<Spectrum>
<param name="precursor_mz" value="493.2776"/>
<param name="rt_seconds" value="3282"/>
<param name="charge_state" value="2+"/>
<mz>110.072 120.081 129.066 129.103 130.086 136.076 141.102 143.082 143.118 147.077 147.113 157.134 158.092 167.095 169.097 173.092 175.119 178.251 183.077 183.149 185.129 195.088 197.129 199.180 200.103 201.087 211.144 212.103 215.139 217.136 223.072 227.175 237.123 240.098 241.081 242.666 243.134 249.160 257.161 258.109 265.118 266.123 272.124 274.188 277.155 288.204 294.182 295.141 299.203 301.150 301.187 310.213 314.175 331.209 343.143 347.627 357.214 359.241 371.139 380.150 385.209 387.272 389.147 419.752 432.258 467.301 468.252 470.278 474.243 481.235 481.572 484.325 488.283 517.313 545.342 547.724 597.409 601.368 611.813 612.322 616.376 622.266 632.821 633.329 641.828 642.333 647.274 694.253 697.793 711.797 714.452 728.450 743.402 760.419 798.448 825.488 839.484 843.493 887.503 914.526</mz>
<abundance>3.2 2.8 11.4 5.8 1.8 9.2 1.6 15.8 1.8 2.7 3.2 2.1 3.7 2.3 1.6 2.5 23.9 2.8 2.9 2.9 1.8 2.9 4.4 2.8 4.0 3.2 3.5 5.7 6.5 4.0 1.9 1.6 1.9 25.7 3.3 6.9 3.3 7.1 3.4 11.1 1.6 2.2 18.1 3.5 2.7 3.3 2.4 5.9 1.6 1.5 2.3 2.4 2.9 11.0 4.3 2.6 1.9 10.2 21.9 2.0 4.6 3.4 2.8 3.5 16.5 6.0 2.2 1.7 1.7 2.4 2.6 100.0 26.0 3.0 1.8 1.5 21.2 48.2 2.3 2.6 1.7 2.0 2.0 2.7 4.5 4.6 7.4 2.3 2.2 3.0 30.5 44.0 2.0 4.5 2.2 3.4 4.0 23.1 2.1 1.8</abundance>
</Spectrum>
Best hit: EQMLPLVR (prob. 99%)
Mods: none | Precursor error: -2.0 ppm | Intensity explained: 40% | Bonds covered: 6 of 7 | Observed mass: 984.541 Da | Residues the ladder does not order: E1-Q2
Peak identities: 158.092 y1-NH3+, 175.119 y1+, 240.098 b2-H2O+, 241.081 b2-NH3+, 242.666 y4++, 257.161 y2-NH3+, 258.109 b2+, 274.188 y2+, 310.213 internal-PLV, 371.139 b3-H2O+, 387.272 y3+, 389.147 b3+, 467.301 y4-NH3+, 484.325 y4+, 597.409 y5+, 728.450 y6+, 839.484 y7-NH3+

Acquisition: The sample material stems from Moorella thermoacetica ATCC 39073. The sample: strain: ATCC 39073. Protein cleavage by trypsin. MS2 spectra: HCD, acquired on Orbitrap Fusion Lumos.